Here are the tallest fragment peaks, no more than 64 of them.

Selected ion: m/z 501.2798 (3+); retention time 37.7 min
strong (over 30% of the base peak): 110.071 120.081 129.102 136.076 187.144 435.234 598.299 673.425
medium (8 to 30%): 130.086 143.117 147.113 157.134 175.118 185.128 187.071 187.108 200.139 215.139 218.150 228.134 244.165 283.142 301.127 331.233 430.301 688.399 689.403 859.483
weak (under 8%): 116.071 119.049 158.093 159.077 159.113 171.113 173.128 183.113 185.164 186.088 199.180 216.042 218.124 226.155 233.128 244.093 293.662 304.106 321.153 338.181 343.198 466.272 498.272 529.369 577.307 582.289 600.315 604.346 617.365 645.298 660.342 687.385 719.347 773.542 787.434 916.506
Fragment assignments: y1-H2O = 129.102, y1-NH3 = 130.086, y1 = 147.113, internal-AGG = 186.088, a2 = 187.144, y2-H2O = 200.139, b2 = 215.139, y2 = 218.150, internal-GGE = 244.093, y3 = 331.233, internal-GSVV = 343.198, y4 = 430.301, y5 = 529.369, y7 = 673.425, y9 = 859.483, y10 = 916.506
Likeliest peptide: TIVSNAGGEGSVVIAK - 0.99
Mods: none
Calculated mass: 1500.8148 Da
Bonds covered: 9 of 15
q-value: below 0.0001
Neutral mass: 1500.818 Da

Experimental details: The material is from Maribacter sp. MAR_2009_72. The sample: strain: MAR_2009_72 (DSM 29384); material: cells; medium: HaHa_100V with 0.3 g/L casamino acids; treatment: galactose; dose: 2 g/L; time: harvest at OD600 0.25. The digest was prepared with trypsin. Which instrument and fragmentation? Q Exactive HF and HCD.